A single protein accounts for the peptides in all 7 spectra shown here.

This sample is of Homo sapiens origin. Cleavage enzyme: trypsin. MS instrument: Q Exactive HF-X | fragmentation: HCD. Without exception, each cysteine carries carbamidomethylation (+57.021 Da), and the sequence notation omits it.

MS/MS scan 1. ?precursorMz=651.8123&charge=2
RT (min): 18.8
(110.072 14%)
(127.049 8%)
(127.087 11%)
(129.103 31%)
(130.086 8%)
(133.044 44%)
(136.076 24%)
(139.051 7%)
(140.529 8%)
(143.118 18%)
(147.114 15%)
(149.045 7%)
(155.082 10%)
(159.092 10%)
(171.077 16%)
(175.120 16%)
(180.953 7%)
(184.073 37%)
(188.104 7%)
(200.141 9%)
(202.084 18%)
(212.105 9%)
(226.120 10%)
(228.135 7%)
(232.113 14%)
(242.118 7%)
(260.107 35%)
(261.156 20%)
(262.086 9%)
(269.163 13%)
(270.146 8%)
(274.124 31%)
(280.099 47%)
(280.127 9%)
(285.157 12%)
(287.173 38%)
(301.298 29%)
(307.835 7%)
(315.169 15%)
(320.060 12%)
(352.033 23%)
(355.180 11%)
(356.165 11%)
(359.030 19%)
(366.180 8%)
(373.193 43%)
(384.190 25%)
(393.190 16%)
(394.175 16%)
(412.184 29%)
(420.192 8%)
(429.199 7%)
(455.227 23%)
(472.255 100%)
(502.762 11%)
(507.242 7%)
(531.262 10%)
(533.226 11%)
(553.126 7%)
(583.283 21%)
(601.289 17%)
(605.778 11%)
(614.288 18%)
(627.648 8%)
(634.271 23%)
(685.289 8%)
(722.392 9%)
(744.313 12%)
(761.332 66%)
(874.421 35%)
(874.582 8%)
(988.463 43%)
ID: GSGLNLCEPNNK
Chance of being right: 99%
Fragment assignments:
127.049	b2-H2O
129.103	y1-H2O
130.086	y1-NH3
133.044	imm. C(cam)
147.114	y1
184.073	b3-H2O
202.084	b3
261.156	y2
285.157	int(GLN)
287.173	a4
315.169	b4
412.184	b5-NH3
429.199	y7-NH3(2+)
455.227	y4-NH3
472.255	y4
583.283	y5-H2O
744.313	y6-NH3
761.332	y6
874.421	y7
988.463	y8

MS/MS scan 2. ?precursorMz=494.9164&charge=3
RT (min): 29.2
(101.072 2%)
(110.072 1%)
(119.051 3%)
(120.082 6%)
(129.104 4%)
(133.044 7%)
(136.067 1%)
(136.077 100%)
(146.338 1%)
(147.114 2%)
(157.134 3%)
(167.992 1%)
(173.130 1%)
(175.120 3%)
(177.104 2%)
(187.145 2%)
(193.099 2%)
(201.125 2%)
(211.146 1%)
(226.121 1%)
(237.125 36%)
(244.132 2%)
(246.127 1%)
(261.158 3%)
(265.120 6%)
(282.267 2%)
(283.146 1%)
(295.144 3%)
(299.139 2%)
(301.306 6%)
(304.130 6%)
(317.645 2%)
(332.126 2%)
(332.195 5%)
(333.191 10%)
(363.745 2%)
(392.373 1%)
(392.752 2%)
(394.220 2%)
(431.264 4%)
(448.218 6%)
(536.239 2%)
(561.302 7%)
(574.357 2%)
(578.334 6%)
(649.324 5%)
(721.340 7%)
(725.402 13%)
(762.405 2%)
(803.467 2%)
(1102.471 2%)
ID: KDYELLCLDGTR
Chance of being right: 99%
Fragment assignments:
133.044	imm. C(cam)
136.077	imm. Y
175.120	y1
226.121	b2-H2O
244.132	b2
333.191	y3
448.218	y4
536.239	b4
561.302	y5
649.324	b5
721.340	y6
762.405	b6

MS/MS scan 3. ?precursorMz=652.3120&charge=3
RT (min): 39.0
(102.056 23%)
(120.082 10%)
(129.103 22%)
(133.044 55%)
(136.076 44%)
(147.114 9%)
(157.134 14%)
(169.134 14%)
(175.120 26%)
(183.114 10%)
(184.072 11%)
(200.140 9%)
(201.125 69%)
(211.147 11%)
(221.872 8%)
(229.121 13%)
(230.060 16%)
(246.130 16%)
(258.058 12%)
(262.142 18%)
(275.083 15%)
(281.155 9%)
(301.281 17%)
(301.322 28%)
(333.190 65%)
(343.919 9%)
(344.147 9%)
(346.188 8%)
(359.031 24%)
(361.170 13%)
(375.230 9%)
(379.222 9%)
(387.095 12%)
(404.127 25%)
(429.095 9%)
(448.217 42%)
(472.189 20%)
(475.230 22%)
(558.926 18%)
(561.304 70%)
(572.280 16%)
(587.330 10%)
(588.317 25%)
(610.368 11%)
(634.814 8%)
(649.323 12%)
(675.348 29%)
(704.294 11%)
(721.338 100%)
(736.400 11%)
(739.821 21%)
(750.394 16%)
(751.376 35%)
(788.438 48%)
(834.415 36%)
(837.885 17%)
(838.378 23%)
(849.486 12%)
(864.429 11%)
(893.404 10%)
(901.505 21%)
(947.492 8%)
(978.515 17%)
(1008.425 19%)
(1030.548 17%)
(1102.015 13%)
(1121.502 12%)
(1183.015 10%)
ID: N[Deamidated]LN[Deamidated]EKDYELLCLDGTR
Chance of being right: 98%
Fragment assignments:
102.056	imm. E
133.044	imm. C(cam)
136.076	imm. Y
175.120	y1
201.125	a2
229.121	b2
281.155	y5(2+)
333.190	y3
344.147	b3
361.170	y6(2+)
448.217	y4
561.304	y5
704.294	y6-NH3
721.338	y6
834.415	y7
947.492	y8
1008.425	b8
1121.502	b9

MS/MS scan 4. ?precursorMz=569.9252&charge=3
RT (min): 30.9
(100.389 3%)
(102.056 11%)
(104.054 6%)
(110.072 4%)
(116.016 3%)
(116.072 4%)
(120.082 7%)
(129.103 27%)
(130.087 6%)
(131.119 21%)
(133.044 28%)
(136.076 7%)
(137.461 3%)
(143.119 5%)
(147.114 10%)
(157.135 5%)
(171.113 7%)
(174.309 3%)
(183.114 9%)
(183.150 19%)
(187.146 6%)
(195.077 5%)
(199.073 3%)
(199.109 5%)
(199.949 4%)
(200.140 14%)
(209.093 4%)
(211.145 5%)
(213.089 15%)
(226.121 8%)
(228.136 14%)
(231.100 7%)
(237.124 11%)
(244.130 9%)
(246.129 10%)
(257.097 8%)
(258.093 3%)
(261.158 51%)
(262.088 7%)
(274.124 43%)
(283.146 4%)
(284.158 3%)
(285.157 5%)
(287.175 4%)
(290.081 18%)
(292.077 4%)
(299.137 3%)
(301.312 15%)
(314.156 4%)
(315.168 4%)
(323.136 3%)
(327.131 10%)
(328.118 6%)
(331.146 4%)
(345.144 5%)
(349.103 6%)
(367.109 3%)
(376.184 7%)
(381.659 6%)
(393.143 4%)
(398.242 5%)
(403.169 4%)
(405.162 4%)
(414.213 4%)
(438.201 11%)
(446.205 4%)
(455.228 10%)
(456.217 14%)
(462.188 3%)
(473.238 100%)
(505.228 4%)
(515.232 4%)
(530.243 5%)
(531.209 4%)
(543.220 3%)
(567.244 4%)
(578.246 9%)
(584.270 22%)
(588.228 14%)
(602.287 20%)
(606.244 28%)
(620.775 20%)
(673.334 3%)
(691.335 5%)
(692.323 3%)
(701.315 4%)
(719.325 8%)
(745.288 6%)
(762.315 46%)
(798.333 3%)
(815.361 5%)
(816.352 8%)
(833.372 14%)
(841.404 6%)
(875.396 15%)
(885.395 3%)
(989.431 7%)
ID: LCMGSGLNLCEPN[Deamidated]NK
Chance of being right: 95%
Fragment assignments:
102.056	imm. E
104.054	imm. M
129.103	y1-H2O
130.087	y1-NH3
133.044	imm. C(cam)
143.119	int(GL-CO)
147.114	y1
171.113	int(GL)
200.140	int(LN-CO)
213.089	int(PN[Deamidated])
228.136	int(LN)
237.124	y4(2+)
244.130	y2-NH3
246.129	a2
261.158	y2
262.088	int(CE-CO)
274.124	b2
285.157	int(GLN)
290.081	int(CE)
315.168	int(GSGL)
327.131	int(PN[Deamidated]N)
349.103	int(CMG)
376.184	y3
381.659	y6(2+)
398.242	int(GLNL)
403.169	int(LCE)
405.162	b3
438.201	y7(2+)
455.228	y4-H2O
456.217	y4-NH3
462.188	b4
473.238	y4
531.209	b5-H2O
578.246	a6
584.270	y5-H2O
588.228	b6-H2O
602.287	y5
606.244	b6
691.335	a7
701.315	b7-H2O
719.325	b7
745.288	y6-NH3
762.315	y6
815.361	b8-H2O
816.352	b8-NH3
833.372	b8
875.396	y7
989.431	y8

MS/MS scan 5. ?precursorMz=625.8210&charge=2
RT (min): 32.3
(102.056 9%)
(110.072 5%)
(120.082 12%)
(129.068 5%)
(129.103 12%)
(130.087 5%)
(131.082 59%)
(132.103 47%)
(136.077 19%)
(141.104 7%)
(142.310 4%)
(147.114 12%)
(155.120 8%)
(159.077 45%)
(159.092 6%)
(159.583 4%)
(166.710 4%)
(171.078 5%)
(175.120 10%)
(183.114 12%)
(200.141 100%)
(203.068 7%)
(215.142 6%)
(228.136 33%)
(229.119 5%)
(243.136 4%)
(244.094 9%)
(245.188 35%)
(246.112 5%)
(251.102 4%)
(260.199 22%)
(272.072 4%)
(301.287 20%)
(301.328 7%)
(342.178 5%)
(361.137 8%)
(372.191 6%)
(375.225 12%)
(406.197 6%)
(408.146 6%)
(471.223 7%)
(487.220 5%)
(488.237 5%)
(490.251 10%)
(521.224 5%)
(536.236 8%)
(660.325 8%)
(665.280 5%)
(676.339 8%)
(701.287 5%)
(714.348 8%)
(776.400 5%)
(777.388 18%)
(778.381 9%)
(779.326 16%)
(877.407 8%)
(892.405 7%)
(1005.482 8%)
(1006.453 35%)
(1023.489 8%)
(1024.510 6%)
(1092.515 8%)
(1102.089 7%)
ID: NLNEKDYELL
Chance of being right: 99%
Fragment assignments:
102.056	imm. E
132.103	y1
136.077	imm. Y
200.141	a2
228.136	b2
245.188	y2
342.178	b3
372.191	int(NEK)
406.197	int(YEL)
408.146	int(DYE)
471.223	b4
487.220	int(NEKD)
521.224	int(DYEL)
536.236	int(EKDY)
714.348	b6
877.407	b7
1005.482	y8-H2O
1006.453	b8

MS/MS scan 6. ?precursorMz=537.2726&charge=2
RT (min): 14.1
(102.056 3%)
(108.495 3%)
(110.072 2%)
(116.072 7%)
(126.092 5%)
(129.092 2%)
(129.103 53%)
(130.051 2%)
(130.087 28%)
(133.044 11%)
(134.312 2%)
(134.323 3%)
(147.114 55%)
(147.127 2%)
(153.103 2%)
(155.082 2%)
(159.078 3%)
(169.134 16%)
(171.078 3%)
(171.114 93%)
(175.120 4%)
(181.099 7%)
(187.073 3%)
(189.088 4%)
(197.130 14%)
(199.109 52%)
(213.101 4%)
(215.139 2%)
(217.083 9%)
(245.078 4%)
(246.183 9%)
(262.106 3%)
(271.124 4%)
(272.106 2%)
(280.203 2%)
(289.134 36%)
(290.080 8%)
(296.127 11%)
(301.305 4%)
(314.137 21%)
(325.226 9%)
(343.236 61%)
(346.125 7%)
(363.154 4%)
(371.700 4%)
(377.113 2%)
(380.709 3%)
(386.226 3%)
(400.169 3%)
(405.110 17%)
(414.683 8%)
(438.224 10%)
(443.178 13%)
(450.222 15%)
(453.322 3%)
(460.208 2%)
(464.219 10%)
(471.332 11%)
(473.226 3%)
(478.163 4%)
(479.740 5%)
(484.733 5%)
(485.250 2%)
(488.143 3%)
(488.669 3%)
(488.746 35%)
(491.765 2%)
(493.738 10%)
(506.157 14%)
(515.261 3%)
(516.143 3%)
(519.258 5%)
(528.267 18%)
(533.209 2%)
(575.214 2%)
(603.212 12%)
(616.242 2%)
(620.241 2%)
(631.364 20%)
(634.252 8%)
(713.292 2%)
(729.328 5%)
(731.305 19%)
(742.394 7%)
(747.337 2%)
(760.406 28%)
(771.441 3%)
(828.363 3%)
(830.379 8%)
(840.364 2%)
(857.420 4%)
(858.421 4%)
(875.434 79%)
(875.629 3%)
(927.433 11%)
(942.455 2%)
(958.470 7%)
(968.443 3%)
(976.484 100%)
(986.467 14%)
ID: PTDECKPVK
Chance of being right: 99%
Fragment assignments:
102.056	imm. E
129.103	y1-H2O
130.087	y1-NH3
133.044	imm. C(cam)
147.114	y1
169.134	int(PV-CO)
171.114	a2
181.099	b2-H2O
189.088	int(TD-CO)
197.130	int(PV)
199.109	b2
217.083	int(TD)
245.078	int(DE)
246.183	y2
289.134	int(CK)
290.080	int(EC)
296.127	b3-H2O
314.137	b3
325.226	y3-H2O
343.236	y3
346.125	int(TDE)
371.700	y6-H2O(2+)
380.709	y6(2+)
405.110	int(DEC)
414.683	b7(2+)
438.224	y7(2+)
443.178	b4
453.322	y4-H2O
464.219	b8(2+)
471.332	y4
479.740	y8-H2O(2+)
488.746	y8(2+)
506.157	int(TDEC)
528.267	p-H2O(2+)
533.209	int(DECK)
575.214	a5
603.212	b5
631.364	y5
713.292	b6-H2O
731.305	b6
742.394	y6-H2O
760.406	y6
828.363	b7
857.420	y7-H2O
858.421	y7-H2O iso1
875.434	y7
927.433	b8
958.470	y8-H2O
976.484	y8

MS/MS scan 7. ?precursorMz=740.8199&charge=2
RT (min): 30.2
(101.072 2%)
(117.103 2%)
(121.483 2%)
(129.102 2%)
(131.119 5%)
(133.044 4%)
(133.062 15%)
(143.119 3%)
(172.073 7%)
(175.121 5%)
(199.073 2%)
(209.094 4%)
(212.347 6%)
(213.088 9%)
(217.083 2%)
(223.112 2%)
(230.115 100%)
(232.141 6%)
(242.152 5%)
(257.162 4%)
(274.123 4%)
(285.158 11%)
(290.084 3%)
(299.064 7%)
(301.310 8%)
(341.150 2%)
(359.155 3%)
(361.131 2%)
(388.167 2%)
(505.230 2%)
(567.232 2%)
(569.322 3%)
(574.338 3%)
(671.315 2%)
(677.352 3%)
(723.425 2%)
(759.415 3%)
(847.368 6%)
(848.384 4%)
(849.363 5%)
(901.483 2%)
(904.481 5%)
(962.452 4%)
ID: LCM[Oxidation]GSGLNLCEPN
Chance of being right: 99%
Fragment assignments:
133.044	imm. C(cam)
133.062	y1
213.088	y2-NH3
230.115	y2
274.123	b2
285.158	int(GLN)
290.084	int(CE)
341.150	y3-H2O
359.155	y3
388.167	int(NLC)
849.363	b8
962.452	b9

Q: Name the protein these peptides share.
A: Serotransferrin (TF, P02787).

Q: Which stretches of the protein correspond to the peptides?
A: PTDECKPVK (354-362), LCMGSGLNLCEPN (516-528), LCMGSGLNLCEPNNK (516-530), GSGLNLCEPNNK (519-530), NLNEKDYELL (572-581), NLNEKDYELLCLDGTR (572-587), KDYELLCLDGTR (576-587).

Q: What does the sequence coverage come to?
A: The peptides cover 40 of the 698 residues, i.e. 6%.